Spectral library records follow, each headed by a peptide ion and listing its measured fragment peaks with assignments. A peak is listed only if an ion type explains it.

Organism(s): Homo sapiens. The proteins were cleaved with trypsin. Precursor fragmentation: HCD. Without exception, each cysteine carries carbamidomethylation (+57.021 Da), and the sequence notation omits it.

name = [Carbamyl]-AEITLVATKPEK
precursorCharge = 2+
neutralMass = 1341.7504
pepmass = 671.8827
# m/z (Th)	intensity	Ion
147.11	7.2	y1
187.14	8.1	internal IT-28
197.13	4.6	internal IT-18
199.11	4.3	internal PE-28
212.14	3.9	internal TK-18
215.14	14.5	internal IT
216.10	6.9	a2
227.10	5.6	internal PE
230.15	13.7	internal TK
244.09	77.4	b2
254.15	4.2	internal VAT-18
272.16	4.8	internal VAT
301.19	4.2	internal ATK
314.21	2.5	internal TLV
329.18	17.3	a3
355.20	4.9	y3-18
357.18	35.5	b3
373.21	55.4	y3
385.25	8.2	internal TLVA
400.26	2.2	internal VATK
440.21	62.3	b4-18
443.28	2.3	y8^2+
458.22	38.1	b4
493.80	8.6	y9^2+
501.30	17.1	y4
550.34	13.4	y10^2+
553.30	49.8	b5-18
571.31	8.6	b5
602.35	22.2	y5
614.86	9.6	y11^2+
662.88	4.8	parent-18^2+
663.37	6.1	parent-17^2+
772.46	88.1	y7
885.54	59.4	y8
968.57	6.0	y9-18
986.59	100.0	y9
1228.71	3.9	y11
END
How sure: 99%

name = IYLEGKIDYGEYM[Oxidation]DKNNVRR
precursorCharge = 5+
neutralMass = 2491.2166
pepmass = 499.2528
# m/z (Th)	intensity	Ion
102.06	10.8	immonium E
104.05	2.4	immonium M
136.08	100.0	immonium Y
175.12	13.6	y1
249.16	34.1	a2
277.15	7.9	b2
297.16	1.5	internal EGK-18
315.17	1.2	internal EGK
393.74	15.5	y6^2+
451.25	4.7	y7^2+
492.77	6.7	y8-64^2+
524.77	1.6	y8^2+
574.30	9.3	y9-64^2+
606.30	4.0	y9^2+
638.82	1.2	y10-64^2+
641.34	1.4	y5-17
670.82	1.6	y10^2+
690.33	1.2	y11-18^2+
748.87	8.3	y12-64^2+
780.86	6.3	y12^2+
781.37	10.0	y12^2+ isotope
786.46	2.8	y6
806.38	9.0	y13-64^2+
806.88	10.0	y13-64^2+ isotope
838.37	7.0	y13^2+
862.92	5.5	y14-64^2+
863.42	8.5	y14-64^2+ isotope
894.91	3.3	y14^2+
895.42	5.6	y14^2+ isotope
END
How sure: 99%

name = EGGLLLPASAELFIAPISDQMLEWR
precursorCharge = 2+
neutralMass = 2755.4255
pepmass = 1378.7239
# m/z (Th)	intensity	Ion
101.07	2.4	immonium Q
120.08	11.5	immonium F
169.10	7.7	internal PA
175.12	10.3	y1
183.15	2.3	internal LP-28
185.13	10.8	internal IA
199.18	4.7	internal LL-28
211.14	4.7	internal LP
215.14	4.2	internal EL-28
226.08	4.5	b3-18
227.18	5.1	internal LL
228.13	19.0	internal GGL
243.13	11.9	internal EL
244.09	12.9	b3
256.13	7.0	internal PAS
284.20	5.5	internal GLL
288.12	3.9	internal SAE
327.17	7.0	internal PASA
329.18	18.3	a4
339.17	30.2	b4-18
341.22	19.9	internal GGLL
357.18	36.2	b4
361.20	25.7	y2
442.27	28.7	a5
452.25	29.0	b5-18
456.21	28.4	internal PASAE
470.26	42.4	b5
490.24	5.1	y3
502.23	2.5	internal QMLE
555.35	21.9	a6
565.33	8.5	b6-18
569.29	30.0	internal PASAEL
583.35	12.4	b6
603.33	5.0	y4
716.36	22.1	y5-18
845.41	4.8	y6-17
862.42	34.4	y6
1038.55	4.9	b11
1064.48	12.5	y8
1274.62	100.0	y10
1345.66	82.4	y11
1458.74	32.4	y12
1605.81	24.8	y13
1718.89	7.8	y14
1719.90	10.6	y14 isotope
1847.94	5.3	y15
1848.94	6.7	y15 isotope
1918.97	4.0	y16
1919.97	5.9	y16 isotope
2174.09	15.0	y19
2175.10	24.3	y19 isotope
END
How sure: 99%